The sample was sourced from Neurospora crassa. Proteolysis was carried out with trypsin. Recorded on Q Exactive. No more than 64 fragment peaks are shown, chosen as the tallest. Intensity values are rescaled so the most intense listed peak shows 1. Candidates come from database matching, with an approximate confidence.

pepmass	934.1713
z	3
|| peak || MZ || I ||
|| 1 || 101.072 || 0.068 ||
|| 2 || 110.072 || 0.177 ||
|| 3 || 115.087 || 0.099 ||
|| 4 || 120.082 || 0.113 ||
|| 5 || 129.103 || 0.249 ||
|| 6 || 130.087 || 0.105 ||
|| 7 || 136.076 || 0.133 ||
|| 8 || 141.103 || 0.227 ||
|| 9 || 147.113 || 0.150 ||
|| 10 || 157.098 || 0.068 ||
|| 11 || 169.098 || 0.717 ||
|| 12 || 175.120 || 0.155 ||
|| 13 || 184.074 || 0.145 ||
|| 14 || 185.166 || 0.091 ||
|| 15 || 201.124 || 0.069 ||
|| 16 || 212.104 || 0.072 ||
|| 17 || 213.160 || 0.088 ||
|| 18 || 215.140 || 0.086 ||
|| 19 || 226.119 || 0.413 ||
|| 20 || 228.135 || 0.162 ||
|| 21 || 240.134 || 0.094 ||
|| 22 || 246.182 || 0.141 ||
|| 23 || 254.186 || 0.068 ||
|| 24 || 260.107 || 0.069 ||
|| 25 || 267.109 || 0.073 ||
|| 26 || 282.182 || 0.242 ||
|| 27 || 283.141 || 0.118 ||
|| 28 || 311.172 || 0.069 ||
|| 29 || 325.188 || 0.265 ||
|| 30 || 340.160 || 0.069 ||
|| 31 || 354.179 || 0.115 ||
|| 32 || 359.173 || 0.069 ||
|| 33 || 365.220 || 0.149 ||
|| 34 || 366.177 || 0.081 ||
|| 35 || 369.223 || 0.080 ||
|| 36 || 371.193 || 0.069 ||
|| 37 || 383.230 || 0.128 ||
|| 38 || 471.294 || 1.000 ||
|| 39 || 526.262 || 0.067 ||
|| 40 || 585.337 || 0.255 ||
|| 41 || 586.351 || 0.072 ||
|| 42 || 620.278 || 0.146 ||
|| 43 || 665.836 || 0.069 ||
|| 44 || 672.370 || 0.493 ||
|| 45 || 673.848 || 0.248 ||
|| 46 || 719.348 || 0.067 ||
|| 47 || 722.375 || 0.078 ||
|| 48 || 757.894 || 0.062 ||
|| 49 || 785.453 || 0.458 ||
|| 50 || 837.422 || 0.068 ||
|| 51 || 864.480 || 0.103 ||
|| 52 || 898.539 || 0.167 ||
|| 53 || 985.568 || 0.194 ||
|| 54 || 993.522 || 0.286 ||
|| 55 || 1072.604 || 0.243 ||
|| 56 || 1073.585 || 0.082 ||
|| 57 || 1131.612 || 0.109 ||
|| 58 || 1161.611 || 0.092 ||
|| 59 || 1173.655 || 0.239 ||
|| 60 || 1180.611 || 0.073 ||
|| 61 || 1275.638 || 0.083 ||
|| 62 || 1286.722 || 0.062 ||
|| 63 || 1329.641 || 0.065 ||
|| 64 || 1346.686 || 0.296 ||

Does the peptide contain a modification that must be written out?
The answer is no.

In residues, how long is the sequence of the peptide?
Number of residues: 27.

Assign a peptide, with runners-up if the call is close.
GVLNMLVHEPANAPAITSSLISNPQVK
Certainty: near certain, 99%

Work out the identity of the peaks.
immonium Q: 101.072
immonium H: 110.072
a2: 129.103
y1-17: 130.087
internal PA-28: 141.103
y1: 147.113
b2: 157.098
internal PA: 169.098
internal VL-28: 185.166
internal SL: 201.124
internal NP: 212.104
internal VL: 213.160
internal IT: 215.140
internal PQ: 226.119
internal LN: 228.135
internal APA: 240.134
y2: 246.182
internal HE: 267.109
internal PAI: 282.182
internal PAN: 283.141
internal PQV: 325.188
internal NPQ: 340.160
internal PANA: 354.179
internal LNM: 359.173
internal VHE: 366.177
internal PAIT: 383.230
y4: 471.294
y5: 585.337
y6: 672.370
b13^2: 673.848
b14^2: 722.375
b15^2: 757.894
y7: 785.453
b8: 864.480
y8: 898.539
y9: 985.568
b9: 993.522
y10: 1072.604
b11: 1161.611
y11: 1173.655
b13: 1346.686

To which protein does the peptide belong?
Salicylaldehyde dehydrogenase (NCU02056, Q7SDE2), residues 198 to 224.

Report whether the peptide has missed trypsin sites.
Zero missed sites.